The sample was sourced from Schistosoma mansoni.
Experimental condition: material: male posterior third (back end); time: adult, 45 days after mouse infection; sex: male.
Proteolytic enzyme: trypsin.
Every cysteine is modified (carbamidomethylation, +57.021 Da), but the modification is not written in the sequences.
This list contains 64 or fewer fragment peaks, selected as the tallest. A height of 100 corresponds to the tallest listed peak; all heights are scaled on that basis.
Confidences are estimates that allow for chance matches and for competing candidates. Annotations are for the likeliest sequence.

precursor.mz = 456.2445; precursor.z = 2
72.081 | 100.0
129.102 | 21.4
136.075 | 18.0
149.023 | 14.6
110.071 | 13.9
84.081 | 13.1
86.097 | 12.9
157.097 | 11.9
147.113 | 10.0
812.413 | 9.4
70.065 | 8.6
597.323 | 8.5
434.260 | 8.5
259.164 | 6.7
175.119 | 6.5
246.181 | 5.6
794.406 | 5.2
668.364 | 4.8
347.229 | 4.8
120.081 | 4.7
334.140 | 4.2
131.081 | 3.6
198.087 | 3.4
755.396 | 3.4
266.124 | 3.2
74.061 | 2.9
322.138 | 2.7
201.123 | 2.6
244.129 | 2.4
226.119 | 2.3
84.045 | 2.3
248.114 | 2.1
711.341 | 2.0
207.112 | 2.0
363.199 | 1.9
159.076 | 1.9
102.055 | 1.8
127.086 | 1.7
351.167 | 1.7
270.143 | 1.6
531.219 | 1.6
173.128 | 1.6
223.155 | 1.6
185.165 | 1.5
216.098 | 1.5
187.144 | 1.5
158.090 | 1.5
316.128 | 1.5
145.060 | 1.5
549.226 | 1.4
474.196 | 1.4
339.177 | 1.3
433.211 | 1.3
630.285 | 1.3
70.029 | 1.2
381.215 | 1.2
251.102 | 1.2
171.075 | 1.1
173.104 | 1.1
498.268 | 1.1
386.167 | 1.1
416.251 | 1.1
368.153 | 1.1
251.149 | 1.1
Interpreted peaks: {"immonium V": 72.081, "immonium T": 74.061, "immonium K-NH3": 84.081, "a2": 129.102, "internal SA-CO": 131.081, "immonium Y": 136.075, "internal GS": 145.060, "y1": 147.113, "b2": 157.097, "internal SA": 159.076, "internal TV-CO": 173.128, "internal GSA-H2O": 198.087, "internal TV": 201.123, "internal GSA": 216.098, "b3-H2O": 226.119, "b3": 244.129, "y2": 246.181, "internal YS": 251.102, "internal SAY": 322.138, "y3": 347.229, "y4-H2O": 416.251, "y4": 434.260, "y5": 597.323, "y6": 668.364, "y7": 755.396, "y8-H2O": 794.406, "y8": 812.413}
Top hit: VGSAYSTVK
Confidence: 99%
Alternatives: n/a
Elemental formula: C40H66N10O14; Monoisotopic mass: 910.4760 Da; Bond coverage: 8 of 8; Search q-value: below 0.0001